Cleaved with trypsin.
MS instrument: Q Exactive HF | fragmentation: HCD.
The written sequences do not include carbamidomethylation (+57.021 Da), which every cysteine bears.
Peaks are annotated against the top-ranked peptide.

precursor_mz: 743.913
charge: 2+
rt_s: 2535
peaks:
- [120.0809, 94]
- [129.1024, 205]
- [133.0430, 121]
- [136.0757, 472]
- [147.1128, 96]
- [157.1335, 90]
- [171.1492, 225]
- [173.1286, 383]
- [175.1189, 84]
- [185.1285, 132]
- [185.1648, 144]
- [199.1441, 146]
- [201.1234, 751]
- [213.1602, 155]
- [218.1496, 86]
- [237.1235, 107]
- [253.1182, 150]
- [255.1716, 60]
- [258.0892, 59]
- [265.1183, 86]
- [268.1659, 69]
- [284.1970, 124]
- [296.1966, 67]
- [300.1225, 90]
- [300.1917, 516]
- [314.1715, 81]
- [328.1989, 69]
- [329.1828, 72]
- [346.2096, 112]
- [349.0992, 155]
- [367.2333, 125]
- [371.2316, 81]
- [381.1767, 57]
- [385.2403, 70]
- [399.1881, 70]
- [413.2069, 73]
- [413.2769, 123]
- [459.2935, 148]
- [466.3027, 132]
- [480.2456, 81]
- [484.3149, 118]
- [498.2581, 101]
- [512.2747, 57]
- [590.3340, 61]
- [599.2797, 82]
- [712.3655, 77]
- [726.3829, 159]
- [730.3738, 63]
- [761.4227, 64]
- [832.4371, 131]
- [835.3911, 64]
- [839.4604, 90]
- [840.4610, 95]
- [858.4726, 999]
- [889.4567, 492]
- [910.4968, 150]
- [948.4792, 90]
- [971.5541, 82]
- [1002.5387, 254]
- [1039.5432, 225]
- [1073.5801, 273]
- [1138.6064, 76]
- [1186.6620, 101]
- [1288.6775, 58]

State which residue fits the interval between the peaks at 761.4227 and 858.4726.
For a gap of 97.0499, the match is proline (P), with residue mass 97.0528.

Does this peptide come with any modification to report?
Nope.

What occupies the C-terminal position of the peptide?
K = lysine.

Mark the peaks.
y1 +K at 147.1128; y6 at 761.4227; y7 +P at 858.4726; y8 +I at 971.5541; y11 +DTT at 1288.6775; b2 +VV at 199.1441; b3 +D at 314.1715; y1-H2O at 129.1024; y3-H2O at 371.2316; y7-H2O at 840.4610; b5-H2O at 498.2581; a2 at 171.1492; PPFQE internal at 599.2797; PPFQEL internal at 712.3655; Imm-F at 120.0809

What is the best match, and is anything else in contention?
VVDTTIPPFQELK (confident)

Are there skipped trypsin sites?
Count: 0.